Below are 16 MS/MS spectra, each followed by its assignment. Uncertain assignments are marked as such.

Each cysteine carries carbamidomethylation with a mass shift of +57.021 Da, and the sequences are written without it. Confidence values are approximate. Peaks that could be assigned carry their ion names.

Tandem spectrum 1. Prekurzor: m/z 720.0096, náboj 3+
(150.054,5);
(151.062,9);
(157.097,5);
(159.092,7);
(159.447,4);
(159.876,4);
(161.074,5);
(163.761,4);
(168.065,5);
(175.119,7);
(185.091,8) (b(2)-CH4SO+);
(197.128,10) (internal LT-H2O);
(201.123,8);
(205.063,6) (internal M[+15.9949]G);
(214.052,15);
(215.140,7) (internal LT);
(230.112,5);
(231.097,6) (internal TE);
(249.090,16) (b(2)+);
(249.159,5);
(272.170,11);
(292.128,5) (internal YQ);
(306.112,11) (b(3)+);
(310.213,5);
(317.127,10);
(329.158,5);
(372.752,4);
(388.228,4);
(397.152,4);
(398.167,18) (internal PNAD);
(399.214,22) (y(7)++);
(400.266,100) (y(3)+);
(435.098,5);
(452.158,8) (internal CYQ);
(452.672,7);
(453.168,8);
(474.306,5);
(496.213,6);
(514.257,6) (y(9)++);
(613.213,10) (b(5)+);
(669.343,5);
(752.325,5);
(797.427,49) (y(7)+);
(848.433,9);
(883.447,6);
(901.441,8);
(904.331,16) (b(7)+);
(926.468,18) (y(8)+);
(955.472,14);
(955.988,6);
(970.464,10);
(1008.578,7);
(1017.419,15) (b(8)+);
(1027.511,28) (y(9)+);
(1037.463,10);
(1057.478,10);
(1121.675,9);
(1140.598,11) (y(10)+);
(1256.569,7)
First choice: TM[+15.9949]GFCYQILTEPNADPRK selected as M+1 (prob. 99%)
Formula: C93H145N25O30S2
Calculated mass: 2156.0031 Da
Protein: Importin-7 (IPO7, O95373)
Position in protein: 411-428
Taxon: Homo sapiens

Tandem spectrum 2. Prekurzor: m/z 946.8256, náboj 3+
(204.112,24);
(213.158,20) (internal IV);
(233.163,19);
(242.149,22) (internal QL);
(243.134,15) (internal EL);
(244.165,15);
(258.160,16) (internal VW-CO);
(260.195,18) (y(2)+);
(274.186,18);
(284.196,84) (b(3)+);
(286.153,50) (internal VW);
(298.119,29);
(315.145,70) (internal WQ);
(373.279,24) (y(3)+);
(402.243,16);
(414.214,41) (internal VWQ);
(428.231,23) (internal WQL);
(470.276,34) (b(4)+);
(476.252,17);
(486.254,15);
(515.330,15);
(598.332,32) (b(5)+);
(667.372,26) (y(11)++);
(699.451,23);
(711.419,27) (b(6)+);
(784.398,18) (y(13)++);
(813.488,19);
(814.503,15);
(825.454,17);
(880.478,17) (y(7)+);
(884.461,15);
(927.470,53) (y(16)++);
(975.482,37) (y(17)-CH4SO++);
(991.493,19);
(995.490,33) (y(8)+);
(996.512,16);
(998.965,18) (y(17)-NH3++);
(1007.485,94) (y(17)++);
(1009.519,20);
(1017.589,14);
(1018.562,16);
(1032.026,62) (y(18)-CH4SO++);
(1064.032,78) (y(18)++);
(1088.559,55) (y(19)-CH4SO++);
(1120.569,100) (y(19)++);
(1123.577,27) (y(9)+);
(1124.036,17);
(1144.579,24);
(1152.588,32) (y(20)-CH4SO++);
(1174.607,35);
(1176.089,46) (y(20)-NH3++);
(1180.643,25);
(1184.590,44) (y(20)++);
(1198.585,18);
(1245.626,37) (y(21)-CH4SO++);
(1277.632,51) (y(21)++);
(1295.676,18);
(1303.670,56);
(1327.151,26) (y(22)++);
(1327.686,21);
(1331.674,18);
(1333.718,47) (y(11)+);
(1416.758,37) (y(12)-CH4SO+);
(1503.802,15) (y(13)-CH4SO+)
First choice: AIVWQLLCSAQSM[+15.9949]PIKDQYSELLK selected as M+1 (prob. 99%)
Formula: C127H205N31O38S2
Calculated mass: 2836.4503 Da
Protein: Ecotropic viral integration site 5 protein homolog (EVI5, O60447)
Position in protein: 170-193
Taxon: Homo sapiens

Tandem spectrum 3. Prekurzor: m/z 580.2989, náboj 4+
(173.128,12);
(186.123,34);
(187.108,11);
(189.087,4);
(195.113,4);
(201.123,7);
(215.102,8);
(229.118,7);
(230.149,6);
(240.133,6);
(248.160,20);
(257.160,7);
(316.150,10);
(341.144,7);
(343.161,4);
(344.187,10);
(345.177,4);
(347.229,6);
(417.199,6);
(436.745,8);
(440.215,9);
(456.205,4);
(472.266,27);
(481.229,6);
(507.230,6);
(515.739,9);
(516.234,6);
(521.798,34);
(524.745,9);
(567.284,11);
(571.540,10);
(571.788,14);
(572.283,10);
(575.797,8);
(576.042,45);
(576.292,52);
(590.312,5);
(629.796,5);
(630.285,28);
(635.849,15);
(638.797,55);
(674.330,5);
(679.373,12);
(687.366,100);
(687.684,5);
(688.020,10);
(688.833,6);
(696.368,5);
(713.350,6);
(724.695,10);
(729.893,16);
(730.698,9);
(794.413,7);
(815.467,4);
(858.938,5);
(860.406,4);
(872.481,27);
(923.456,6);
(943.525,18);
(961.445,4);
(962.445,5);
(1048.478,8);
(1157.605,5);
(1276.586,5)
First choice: no peptide assigned

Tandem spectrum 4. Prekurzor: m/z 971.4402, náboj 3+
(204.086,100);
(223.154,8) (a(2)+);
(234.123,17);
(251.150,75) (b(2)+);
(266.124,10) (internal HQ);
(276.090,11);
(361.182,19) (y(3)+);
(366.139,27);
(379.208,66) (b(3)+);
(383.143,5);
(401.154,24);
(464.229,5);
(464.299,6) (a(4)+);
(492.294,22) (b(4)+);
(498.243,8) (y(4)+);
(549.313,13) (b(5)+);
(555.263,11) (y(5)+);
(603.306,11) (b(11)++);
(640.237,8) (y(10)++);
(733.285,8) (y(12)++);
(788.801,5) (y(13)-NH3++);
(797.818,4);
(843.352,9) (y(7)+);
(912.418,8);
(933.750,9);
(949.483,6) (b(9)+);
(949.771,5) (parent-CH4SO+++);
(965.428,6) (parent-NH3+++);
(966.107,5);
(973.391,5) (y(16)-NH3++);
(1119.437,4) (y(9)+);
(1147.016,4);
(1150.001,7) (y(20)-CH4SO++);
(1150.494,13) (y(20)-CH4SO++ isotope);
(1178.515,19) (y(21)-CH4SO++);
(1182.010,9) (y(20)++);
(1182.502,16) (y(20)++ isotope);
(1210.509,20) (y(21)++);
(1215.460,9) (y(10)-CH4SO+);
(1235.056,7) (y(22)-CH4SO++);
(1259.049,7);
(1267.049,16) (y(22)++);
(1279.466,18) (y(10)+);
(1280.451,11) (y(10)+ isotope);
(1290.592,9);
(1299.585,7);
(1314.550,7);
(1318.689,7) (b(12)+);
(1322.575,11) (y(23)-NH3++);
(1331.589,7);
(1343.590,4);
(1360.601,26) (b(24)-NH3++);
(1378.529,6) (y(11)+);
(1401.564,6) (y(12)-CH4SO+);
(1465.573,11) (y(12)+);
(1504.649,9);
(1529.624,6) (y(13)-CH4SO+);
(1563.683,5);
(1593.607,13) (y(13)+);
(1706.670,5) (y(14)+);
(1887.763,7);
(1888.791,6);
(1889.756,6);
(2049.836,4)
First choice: IHQIGPGM[+15.9949]VQQIQSVCM[+15.9949]ECQGHGER selected as M+1 (prob. 99%)
Formula: C117H191N39O40S4
Calculated mass: 2910.2993 Da
Protein: DnaJ homolog subfamily A member 1 (DNAJA1, P31689)
Position in protein: 162-186
Taxon: Homo sapiens

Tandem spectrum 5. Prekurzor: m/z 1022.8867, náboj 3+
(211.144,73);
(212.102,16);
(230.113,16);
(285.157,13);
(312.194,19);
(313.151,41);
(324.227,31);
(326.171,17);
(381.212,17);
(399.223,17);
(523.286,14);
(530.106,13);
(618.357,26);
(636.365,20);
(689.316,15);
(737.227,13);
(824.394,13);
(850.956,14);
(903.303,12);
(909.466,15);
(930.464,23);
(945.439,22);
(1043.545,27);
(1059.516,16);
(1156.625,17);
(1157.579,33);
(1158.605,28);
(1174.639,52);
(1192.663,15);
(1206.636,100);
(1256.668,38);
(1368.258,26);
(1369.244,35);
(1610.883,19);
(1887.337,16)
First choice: none found

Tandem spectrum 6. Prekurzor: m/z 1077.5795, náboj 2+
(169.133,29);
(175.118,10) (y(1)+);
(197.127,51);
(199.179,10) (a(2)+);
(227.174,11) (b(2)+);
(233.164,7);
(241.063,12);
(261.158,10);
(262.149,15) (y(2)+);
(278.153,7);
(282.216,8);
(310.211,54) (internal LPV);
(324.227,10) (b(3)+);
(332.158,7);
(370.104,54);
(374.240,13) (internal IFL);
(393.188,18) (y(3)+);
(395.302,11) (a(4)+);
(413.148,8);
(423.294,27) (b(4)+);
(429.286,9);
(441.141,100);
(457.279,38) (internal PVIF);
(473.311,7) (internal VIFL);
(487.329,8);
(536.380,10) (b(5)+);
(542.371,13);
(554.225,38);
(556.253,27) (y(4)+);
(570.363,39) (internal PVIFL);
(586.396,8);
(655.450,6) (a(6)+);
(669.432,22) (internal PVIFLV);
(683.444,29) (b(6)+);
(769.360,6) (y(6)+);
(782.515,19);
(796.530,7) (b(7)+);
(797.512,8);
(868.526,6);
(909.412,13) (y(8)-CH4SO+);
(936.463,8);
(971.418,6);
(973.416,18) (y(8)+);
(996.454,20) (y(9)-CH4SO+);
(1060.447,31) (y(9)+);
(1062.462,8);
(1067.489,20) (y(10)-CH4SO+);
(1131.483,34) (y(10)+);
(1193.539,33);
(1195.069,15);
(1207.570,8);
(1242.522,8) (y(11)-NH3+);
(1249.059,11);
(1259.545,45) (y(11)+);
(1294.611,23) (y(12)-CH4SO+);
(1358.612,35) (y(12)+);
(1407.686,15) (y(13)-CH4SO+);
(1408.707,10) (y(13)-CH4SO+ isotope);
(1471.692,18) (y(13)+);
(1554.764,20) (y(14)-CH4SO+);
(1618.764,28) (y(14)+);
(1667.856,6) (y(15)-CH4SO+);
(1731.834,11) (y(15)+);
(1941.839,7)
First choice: LLPVIFLVQASGM[+15.9949]NVYMSR (prob. 99%)
Formula: C98H160N24O26S2
Calculated mass: 2153.1377 Da
Error: +3.1 ppm
Protein: Sideroflexin-4 (SFXN4, Q6P4A7)
Position in protein: 199-217
Taxon: Homo sapiens

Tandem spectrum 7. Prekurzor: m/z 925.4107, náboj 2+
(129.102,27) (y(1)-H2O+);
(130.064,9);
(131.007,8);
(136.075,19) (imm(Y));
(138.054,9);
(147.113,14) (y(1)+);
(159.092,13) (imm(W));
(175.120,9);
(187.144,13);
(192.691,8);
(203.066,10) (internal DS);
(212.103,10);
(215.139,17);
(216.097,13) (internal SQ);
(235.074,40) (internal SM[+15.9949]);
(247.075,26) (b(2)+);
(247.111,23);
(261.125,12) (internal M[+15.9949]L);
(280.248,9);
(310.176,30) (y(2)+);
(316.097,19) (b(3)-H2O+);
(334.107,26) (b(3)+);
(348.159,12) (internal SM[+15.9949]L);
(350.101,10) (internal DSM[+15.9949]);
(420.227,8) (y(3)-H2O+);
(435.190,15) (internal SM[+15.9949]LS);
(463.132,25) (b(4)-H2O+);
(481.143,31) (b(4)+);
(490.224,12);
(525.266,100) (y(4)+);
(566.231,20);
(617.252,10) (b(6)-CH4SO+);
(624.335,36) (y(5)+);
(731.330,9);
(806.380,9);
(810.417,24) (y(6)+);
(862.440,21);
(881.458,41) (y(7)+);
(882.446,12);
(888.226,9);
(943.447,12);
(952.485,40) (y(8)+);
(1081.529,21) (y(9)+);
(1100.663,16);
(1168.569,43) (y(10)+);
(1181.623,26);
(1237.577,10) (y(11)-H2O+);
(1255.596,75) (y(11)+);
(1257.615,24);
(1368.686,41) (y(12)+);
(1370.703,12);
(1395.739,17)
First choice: MDSM[+15.9949]LSSEAAWVSQYK selected as M+1 (prob. 99%)
Formula: C79H121N19O28S2
Calculated mass: 1847.8070 Da
Protein: RAD50-interacting protein 1 (RINT1, Q6NUQ1)
Position in protein: 450-465
Taxon: Homo sapiens

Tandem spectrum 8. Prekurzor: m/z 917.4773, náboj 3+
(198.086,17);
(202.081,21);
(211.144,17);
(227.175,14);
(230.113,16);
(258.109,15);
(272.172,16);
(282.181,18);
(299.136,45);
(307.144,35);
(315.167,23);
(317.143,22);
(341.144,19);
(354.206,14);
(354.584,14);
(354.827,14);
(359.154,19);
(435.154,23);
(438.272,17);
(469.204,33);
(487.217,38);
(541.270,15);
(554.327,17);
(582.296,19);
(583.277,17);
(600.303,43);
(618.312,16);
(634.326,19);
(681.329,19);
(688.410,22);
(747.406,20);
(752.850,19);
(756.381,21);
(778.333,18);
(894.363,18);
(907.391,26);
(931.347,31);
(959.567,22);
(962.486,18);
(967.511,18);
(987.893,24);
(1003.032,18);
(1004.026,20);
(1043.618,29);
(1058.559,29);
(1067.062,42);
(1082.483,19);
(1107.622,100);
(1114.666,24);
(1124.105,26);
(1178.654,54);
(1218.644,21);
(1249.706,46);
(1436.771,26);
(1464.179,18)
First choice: unassigned

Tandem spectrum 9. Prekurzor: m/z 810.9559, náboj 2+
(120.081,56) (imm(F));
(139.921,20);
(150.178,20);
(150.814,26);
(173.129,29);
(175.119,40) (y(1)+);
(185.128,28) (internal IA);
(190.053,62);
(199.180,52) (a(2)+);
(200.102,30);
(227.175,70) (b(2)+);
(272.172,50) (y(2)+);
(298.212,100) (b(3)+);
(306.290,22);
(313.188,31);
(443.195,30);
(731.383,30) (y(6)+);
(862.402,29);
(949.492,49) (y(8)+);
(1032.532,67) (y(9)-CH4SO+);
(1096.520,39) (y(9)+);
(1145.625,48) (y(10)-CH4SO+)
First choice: LIALLM[+15.9949]AFVCSLPR selected as M+1 (prob. 99%)
Formula: C74H126N18O18S2
Calculated mass: 1618.8939 Da
Protein: MMS19 nucleotide excision repair protein homolog (MMS19, Q96T76)
Position in protein: 714-727
Taxon: Homo sapiens

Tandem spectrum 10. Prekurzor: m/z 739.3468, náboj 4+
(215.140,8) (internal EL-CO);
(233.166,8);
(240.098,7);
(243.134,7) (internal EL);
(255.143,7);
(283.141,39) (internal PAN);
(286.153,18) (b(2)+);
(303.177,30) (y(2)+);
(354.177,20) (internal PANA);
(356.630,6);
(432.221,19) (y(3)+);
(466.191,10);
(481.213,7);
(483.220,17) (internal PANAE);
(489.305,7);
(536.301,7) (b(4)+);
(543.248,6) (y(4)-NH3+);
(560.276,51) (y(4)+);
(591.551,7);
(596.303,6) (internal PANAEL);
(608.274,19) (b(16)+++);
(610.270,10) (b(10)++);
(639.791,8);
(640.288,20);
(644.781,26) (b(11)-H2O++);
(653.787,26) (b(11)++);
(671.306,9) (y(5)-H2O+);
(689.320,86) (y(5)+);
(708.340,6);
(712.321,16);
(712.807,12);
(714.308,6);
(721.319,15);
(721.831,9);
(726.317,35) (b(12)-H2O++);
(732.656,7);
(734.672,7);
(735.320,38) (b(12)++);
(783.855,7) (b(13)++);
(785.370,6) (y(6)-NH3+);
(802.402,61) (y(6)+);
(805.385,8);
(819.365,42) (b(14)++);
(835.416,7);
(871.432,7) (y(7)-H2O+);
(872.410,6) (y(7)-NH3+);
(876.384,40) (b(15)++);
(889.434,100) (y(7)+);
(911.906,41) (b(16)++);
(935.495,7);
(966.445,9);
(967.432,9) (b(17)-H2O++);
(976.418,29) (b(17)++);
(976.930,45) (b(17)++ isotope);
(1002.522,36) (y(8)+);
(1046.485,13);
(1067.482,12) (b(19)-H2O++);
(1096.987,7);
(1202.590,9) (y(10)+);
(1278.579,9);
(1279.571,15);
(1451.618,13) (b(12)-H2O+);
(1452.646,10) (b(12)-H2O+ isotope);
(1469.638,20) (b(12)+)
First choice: VWLHNCHTGNSYPANAELSLEQEQR selected as M+1 (prob. 99%)
Formula: C126H189N39O42S
Calculated mass: 2952.3573 Da
Protein: Lysyl oxidase homolog 4 (LOXL4, Q96JB6)
Position in protein: 726-750
Taxon: Homo sapiens

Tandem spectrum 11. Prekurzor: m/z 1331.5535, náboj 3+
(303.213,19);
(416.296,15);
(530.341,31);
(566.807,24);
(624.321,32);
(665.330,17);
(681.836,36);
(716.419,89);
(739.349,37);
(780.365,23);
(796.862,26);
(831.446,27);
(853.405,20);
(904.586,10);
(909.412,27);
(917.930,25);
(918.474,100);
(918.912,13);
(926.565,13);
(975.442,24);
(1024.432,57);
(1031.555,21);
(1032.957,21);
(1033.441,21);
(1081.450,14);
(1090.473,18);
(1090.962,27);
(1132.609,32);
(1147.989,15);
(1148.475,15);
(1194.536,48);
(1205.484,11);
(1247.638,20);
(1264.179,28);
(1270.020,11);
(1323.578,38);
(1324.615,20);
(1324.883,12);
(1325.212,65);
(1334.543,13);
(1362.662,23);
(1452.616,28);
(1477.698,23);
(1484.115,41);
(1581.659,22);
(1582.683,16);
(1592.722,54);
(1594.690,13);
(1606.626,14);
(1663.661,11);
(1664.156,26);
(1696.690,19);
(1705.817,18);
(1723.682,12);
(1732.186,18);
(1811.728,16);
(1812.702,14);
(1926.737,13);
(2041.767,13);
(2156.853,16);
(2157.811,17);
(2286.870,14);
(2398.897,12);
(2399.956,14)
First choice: no confident match

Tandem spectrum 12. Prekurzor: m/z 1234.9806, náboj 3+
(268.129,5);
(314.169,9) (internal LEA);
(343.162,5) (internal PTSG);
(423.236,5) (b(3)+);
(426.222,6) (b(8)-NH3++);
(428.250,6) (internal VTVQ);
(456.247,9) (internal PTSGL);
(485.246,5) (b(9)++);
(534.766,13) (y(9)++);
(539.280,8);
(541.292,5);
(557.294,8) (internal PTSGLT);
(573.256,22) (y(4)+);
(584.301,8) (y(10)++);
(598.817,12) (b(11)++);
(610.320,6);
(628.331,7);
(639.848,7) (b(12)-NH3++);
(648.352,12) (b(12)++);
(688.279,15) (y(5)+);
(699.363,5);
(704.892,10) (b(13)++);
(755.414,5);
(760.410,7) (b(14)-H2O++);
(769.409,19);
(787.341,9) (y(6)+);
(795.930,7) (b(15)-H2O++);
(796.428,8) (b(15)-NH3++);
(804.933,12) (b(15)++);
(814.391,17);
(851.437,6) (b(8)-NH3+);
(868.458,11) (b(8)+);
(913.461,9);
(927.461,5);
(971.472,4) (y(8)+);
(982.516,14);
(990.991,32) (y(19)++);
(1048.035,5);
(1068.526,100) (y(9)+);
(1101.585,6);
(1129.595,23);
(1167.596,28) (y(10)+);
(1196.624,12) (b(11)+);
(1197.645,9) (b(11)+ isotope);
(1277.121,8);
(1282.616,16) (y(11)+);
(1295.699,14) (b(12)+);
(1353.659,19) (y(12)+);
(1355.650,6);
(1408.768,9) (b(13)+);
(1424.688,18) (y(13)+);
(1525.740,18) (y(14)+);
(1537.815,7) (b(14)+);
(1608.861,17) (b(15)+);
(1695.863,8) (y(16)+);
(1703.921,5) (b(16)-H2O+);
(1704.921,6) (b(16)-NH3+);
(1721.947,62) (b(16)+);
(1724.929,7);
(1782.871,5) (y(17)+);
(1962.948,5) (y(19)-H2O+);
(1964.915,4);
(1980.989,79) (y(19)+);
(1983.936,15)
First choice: KFFTSGTVTVQVLEAIPTSGLTAADVPALVDTCHR selected as M+1 (prob. 99%)
Formula: C164H265N43O52S
Calculated mass: 3700.9134 Da
Protein: 1-acyl-sn-glycerol-3-phosphate acyltransferase beta (AGPAT2, O15120)
Position in protein: 216-250
Taxon: Homo sapiens

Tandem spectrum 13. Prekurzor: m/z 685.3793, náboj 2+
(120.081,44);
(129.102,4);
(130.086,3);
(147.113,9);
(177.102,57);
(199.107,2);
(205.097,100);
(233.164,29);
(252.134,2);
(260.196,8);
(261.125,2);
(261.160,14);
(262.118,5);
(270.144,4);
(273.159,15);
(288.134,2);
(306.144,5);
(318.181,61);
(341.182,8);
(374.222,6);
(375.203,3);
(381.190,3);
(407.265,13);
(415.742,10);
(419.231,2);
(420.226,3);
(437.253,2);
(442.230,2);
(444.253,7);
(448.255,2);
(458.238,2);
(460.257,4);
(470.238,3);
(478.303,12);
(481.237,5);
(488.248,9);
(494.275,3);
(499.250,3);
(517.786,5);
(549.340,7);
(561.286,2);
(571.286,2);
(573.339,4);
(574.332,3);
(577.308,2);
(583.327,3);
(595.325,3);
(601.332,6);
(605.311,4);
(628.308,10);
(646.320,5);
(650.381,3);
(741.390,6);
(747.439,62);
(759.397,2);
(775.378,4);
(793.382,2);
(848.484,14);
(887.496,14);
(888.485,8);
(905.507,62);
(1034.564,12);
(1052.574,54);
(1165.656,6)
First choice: not identified

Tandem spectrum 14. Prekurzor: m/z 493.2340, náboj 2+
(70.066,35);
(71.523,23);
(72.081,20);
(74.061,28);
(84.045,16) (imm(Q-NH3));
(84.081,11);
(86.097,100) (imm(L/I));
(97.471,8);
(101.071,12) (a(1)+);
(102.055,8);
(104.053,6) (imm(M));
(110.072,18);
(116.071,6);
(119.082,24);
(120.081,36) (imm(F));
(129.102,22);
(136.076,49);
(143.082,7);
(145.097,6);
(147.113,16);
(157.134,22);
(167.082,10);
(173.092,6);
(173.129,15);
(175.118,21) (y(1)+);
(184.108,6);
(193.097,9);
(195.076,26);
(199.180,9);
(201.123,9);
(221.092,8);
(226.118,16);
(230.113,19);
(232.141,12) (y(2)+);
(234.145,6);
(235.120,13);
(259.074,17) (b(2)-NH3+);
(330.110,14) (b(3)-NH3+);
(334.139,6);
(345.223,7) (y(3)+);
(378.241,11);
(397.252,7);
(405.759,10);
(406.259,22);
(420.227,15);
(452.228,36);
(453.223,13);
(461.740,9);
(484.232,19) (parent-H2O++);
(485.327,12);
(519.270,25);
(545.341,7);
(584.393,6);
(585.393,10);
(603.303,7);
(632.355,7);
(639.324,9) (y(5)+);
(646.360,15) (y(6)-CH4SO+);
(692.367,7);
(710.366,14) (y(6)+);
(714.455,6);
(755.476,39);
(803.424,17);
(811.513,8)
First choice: QM[+15.9949]AFM[+15.9949]LGR (prob. 99%)
Formula: C41H68N12O12S2
Calculated mass: 984.4521 Da
Error: +1.4 ppm
Protein: 26S proteasome non-ATPase regulatory subunit 2 (PSMD2, Q13200)
Position in protein: 293-300
Taxon: Homo sapiens

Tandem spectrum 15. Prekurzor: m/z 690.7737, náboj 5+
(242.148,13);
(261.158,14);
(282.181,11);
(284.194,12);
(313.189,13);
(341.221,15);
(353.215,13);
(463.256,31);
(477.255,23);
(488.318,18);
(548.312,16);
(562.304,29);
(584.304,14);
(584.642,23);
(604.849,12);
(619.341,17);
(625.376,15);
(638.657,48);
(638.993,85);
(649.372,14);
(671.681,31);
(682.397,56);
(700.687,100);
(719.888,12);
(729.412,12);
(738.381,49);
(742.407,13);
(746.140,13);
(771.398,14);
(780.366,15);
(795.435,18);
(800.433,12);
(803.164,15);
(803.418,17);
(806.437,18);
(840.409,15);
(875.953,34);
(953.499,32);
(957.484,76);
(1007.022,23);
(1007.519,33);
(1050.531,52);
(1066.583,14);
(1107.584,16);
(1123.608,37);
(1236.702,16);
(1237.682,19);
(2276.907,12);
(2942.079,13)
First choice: none found

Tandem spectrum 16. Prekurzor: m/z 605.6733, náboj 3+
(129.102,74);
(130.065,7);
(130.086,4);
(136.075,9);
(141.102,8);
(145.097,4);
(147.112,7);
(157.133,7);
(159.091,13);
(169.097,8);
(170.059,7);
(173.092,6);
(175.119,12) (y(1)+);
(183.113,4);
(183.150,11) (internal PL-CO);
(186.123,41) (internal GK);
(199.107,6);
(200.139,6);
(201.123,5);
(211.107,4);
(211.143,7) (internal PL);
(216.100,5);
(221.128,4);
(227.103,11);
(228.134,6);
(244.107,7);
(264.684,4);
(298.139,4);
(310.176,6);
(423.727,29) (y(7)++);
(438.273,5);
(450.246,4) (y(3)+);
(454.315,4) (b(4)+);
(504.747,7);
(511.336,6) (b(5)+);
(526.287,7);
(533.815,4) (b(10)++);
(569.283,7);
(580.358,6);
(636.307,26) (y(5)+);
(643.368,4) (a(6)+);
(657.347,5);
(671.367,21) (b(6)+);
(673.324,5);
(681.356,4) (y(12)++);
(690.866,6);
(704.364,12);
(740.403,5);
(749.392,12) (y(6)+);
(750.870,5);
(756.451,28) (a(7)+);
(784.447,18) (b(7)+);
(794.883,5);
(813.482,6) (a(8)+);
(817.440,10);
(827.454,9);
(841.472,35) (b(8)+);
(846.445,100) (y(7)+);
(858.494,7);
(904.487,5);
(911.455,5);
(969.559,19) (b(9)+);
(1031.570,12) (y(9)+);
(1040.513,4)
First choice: RLIAGCIGKPLGEQFR (prob. 99%)
Formula: C80H135N25O21S
Calculated mass: 1813.9985 Da
Error: -0.2 ppm
Protein: Exportin-5 (XPO5, Q9HAV4)
Position in protein: 1152-1167
Taxon: Homo sapiens

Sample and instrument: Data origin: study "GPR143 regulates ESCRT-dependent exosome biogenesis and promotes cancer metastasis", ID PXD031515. Source organism: Homo sapiens. For these measurements the instrument was Q Exactive.